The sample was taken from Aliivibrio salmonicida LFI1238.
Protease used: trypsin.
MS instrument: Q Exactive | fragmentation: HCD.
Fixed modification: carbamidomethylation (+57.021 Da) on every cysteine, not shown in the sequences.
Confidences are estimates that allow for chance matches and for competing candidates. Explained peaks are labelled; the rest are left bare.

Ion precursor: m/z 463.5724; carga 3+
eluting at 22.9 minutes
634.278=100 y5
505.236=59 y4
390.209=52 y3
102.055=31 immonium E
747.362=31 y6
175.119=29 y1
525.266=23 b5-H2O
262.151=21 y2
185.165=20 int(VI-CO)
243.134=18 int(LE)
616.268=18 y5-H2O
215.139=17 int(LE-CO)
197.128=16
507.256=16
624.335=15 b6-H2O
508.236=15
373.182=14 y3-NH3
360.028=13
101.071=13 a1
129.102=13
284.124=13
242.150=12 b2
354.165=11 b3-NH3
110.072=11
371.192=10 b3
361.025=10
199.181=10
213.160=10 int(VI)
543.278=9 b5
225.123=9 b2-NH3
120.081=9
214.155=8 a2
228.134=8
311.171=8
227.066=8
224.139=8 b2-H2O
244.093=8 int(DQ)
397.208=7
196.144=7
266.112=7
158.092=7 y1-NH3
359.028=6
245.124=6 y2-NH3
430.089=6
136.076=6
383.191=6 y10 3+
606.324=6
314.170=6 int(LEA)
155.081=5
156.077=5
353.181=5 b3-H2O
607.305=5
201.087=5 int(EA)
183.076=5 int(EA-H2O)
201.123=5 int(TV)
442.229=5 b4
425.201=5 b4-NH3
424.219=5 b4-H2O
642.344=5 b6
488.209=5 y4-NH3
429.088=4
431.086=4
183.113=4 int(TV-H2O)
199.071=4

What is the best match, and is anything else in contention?
#1 QLEATVIEDQSR	0.99